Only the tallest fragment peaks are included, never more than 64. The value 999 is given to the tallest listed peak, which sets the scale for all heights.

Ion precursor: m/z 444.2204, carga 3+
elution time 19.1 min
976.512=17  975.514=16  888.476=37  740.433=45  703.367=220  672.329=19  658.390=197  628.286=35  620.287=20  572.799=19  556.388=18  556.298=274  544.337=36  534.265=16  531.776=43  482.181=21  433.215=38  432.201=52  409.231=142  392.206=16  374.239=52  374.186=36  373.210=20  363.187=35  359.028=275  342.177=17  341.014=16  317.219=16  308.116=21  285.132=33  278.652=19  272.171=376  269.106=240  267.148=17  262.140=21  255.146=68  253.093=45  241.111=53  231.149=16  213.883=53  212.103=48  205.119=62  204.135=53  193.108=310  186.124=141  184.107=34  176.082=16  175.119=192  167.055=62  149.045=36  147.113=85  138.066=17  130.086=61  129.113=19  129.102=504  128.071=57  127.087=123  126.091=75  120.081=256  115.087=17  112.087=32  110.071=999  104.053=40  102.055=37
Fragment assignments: 175.119 is y1 +R, 272.171 is y2 +P, 409.231 is y3 +H, 205.119 is y3^2+, 556.298 is y4 +F, 278.652 is y4^2+, 703.367 is y5 +F, 888.476 is y7 +GK, 975.514 is y8 +S, 531.776 is y9^2+ +S, 269.106 is b2 +HM, 628.286 is b6, 255.146 is y2-NH3, 392.206 is y3-NH3, 482.181 is b5-H2O, 241.111 is a2, 186.124 is int GK, 285.132 is int FH, 432.201 is int FFH, 104.053 is immonium M, 110.071 is immonium H, 112.087 is immonium R-NH3, 120.081 is immonium F, 129.113 is immonium R, 976.512 is y8 isotope
Call: HMSSGKFFHPR, 99%
Formula: C60H87N19O14S
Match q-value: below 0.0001
Species: Dreissena polymorpha
Observed mass: 1329.639 Da
Residues the ladder does not order: H1-M2, G5-K6

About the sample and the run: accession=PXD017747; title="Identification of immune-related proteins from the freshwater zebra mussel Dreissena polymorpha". The specimen is from Dreissena polymorpha. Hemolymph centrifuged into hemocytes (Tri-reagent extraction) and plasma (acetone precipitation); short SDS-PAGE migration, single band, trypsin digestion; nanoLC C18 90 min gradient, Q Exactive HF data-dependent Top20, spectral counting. Enzymatic digestion was performed using trypsin. Acquisition instrument: Q Exactive HF.